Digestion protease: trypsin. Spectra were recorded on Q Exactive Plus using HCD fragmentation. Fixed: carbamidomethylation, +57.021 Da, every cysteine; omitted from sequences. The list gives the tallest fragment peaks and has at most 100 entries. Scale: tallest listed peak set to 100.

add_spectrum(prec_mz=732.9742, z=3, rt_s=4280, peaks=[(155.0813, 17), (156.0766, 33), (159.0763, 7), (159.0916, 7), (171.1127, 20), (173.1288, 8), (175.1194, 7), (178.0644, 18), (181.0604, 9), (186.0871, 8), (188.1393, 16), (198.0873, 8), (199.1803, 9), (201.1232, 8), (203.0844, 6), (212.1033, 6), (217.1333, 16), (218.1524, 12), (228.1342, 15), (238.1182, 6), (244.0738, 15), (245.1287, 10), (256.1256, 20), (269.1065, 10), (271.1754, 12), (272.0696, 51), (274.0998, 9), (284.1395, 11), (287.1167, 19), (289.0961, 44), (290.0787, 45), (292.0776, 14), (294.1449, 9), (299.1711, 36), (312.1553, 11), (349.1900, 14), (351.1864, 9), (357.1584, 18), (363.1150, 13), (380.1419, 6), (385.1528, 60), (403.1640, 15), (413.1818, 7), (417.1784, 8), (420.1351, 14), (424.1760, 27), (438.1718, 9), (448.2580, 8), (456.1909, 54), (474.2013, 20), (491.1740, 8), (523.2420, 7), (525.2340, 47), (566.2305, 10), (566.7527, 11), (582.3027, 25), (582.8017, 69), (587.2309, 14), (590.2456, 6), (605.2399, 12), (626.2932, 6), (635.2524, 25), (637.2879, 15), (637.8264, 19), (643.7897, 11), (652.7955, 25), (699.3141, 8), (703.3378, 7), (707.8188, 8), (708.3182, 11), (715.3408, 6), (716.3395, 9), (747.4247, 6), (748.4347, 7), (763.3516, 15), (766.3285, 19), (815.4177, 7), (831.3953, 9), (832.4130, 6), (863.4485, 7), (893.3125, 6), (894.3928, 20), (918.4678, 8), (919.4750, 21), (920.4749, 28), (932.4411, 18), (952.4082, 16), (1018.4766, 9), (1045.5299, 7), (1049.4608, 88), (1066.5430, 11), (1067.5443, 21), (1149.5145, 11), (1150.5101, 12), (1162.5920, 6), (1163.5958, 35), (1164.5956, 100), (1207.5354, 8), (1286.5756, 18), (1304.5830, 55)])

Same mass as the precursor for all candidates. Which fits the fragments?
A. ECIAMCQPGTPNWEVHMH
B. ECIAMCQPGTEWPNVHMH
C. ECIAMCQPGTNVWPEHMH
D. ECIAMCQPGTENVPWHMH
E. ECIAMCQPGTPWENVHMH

Answer: E

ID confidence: 0.99
Peaks accounted for:
* 1049.4608 = y8
* 385.1528 = b3-H2O
* 1304.5830 = y11
* 456.1909 = b4-H2O
* 272.0696 = b2-H2O
* 525.2340 = y8++
* 290.0787 = b2
* 289.0961 = internal-CQ
* 156.0766 = y1
* 424.1760 = y3
* 652.7955 = y11++
* 474.2013 = b4
* 766.3285 = y6
* 287.1167 = y2
* 1286.5756 = y11-H2O
* 155.0813 = internal-PG
* 952.4082 = y7
* 403.1640 = b3
* 763.3516 = internal-PWENVH
* 637.2879 = y5
* 292.0776 = internal-MC
* 420.1351 = internal-MCQ
* 587.2309 = b5-H2O
* 363.1150 = internal-AMC
* 605.2399 = b5
* 1150.5101 = y9
* 708.3182 = y12-H2O++ 13C
* 284.1395 = internal-PW
* 643.7897 = y11-H2O++
* 566.7527 = y9-H2O++
* 269.1065 = y2-H2O
* 707.8188 = y12-H2O++
* 491.1740 = internal-AMCQ
* 1207.5354 = y10
* 523.2420 = y4
* 159.0763 = internal-GT
* 159.0916 = immonium W
* 413.1818 = internal-PWE
* 626.2932 = internal-PWENV
* 203.0844 = internal-AM